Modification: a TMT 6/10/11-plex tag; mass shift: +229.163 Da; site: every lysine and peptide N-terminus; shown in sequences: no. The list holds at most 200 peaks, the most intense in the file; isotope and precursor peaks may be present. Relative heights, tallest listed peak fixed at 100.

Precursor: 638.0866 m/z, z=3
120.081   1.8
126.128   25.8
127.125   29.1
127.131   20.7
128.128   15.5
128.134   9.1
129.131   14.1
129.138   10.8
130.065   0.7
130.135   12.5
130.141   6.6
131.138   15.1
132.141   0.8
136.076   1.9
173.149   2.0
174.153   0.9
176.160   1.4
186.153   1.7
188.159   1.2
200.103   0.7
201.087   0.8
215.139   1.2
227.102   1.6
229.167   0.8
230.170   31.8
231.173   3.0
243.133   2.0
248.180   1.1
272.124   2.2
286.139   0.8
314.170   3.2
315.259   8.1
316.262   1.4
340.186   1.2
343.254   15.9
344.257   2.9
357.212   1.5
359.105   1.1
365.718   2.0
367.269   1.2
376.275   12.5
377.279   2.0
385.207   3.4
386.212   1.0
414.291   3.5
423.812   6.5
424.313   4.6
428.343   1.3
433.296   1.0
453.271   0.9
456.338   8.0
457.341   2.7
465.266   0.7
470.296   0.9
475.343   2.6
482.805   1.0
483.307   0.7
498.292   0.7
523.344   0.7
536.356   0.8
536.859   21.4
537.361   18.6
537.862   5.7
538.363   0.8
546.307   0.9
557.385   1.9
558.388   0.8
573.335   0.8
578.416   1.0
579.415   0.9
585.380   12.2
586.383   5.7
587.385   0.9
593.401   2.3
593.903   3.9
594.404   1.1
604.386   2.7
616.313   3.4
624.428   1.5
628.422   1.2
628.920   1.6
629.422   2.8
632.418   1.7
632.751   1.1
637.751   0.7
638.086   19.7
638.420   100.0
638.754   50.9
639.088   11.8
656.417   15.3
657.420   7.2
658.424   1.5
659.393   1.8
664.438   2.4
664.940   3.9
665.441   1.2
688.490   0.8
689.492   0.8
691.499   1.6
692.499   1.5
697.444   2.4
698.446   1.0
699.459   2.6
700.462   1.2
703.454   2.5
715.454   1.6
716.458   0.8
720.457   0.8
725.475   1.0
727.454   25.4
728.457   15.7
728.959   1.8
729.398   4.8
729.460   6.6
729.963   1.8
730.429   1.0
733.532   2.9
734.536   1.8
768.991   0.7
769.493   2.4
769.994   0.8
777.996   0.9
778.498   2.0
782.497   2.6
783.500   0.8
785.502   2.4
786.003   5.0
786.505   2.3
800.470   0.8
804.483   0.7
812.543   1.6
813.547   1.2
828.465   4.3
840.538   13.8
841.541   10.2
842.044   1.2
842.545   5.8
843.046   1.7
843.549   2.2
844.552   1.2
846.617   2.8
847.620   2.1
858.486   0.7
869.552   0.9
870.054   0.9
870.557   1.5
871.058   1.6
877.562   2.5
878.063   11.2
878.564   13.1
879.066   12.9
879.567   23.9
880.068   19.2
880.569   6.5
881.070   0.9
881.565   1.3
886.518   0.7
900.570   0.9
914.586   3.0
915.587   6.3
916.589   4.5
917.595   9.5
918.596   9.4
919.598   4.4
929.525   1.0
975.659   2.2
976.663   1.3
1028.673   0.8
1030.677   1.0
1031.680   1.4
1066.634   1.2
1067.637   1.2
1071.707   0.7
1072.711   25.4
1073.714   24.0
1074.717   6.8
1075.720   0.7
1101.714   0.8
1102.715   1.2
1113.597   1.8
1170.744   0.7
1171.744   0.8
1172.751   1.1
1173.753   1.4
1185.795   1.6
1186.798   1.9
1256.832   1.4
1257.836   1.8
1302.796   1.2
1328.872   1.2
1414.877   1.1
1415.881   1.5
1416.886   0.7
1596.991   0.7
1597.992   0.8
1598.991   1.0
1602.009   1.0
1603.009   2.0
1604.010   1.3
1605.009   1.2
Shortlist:
- LLEAAIPELKK (prob. 0.99)
Chemical formula: C81[13C]12H161N16[15N]3O22 | Mass error: +0.1 ppm | Matched intensity: 57% | Backbone bonds with an ion: 10 of 10 | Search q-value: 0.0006 | Measured neutral mass: 1911.238 Da | Residues the ladder does not order: none
Ions assigned:
376.275  y1
733.532  y2
367.269  y2^2
846.617  y3
423.812  y3^2
975.659  y4
1072.711  y5
536.859  y5^2
1185.795  y6
593.401  y6^2
1256.832  y7
628.920  y7^2
664.438  y8^2
785.502  y10^2
343.254  b1
456.338  b2
585.380  b3
656.417  b4
727.454  b5
840.538  b6
1066.634  b8
768.991  b10^2
315.259  a1
428.343  a2
557.385  a3
628.422  a4
699.459  a5
812.543  a6
638.086  parent^3
201.087  internal-EA
215.139  internal-LE-CO
227.102  internal-PE
243.133  internal-LE
272.124  internal-EAA
314.170  internal-LEA
340.186  internal-IPE
385.207  internal-LEAA
453.271  internal-IPEL
697.444  internal-PELK
230.170  tag ion
126.128  reporter ion
127.125  reporter ion
127.131  reporter ion
128.128  reporter ion
128.134  reporter ion
129.131  reporter ion
129.138  reporter ion
130.135  reporter ion
130.141  reporter ion
131.138  reporter ion
132.141  reporter ion iso1
231.173  tag ion iso1
316.262  a1 iso1
344.257  b1 iso1
377.279  y1 iso1
386.212  internal-LEAA iso1
424.313  y3^2 iso1
457.341  b2 iso1
537.361  y5^2 iso1
537.862  y5^2 iso2
538.363  y5^2 iso3
558.388  a3 iso1
586.383  b3 iso1
587.385  b3 iso2
657.420  b4 iso1
658.424  b4 iso2
698.446  internal-PELK iso1
700.462  a5 iso1
728.457  b5 iso1
729.460  b5 iso2
734.536  y2 iso1
813.547  a6 iso1
841.541  b6 iso1
842.545  b6 iso2
843.549  b6 iso3
847.620  y3 iso1
976.663  y4 iso1
1067.637  b8 iso1
1073.714  y5 iso1
1074.717  y5 iso2
1075.720  y5 iso3
1186.798  y6 iso1
1257.836  y7 iso1

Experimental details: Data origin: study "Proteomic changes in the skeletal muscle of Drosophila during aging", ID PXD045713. The biological material was derived from Drosophila melanogaster. Cleavage enzyme: trypsin. Note that the data were acquired on Orbitrap Fusion with HCD fragmentation.